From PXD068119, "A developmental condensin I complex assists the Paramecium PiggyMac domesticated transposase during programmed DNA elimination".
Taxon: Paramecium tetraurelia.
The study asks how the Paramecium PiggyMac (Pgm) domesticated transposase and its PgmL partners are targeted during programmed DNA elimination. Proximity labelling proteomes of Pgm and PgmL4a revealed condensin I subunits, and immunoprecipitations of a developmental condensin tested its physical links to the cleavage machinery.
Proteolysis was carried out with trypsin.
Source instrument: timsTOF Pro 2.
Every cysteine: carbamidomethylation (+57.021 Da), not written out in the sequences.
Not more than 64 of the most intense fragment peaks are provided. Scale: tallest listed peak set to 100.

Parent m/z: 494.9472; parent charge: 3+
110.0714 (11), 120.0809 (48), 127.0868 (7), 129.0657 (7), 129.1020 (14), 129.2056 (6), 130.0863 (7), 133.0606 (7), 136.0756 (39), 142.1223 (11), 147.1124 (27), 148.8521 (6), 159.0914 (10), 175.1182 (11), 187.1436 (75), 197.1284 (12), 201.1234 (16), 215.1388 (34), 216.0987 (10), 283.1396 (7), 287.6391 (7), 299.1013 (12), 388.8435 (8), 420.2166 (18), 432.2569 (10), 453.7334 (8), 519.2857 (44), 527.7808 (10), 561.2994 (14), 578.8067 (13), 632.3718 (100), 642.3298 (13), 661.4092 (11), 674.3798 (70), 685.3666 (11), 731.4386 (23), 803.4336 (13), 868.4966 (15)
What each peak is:
| m/z | ion |
|---|---|
| 175.1182 | y(1) |
| 420.2166 | y(4) |
| 519.2857 | y(5) |
| 632.3718 | y(6) |
| 731.4386 | y(7) |
| 868.4966 | y(8) |
| 527.7808 | y(10)++ |
| 685.3666 | y(13)++ |
| 215.1388 | b(2) |
| 197.1284 | b(2)-H2O |
| 187.1436 | a(2) |
| 110.0714 | imm(H) |
Potential peptides: {"ITLTADHVLVSTGR": "99%"}
PTMs: none
Molecular formula: C64H111N19O21
Calculated monoisotopic mass: 1481.8202 Da
Cleavages seen: 9 of 13
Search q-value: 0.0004
Stretches of unproven order: L3-T4, A5-D6, S11-G13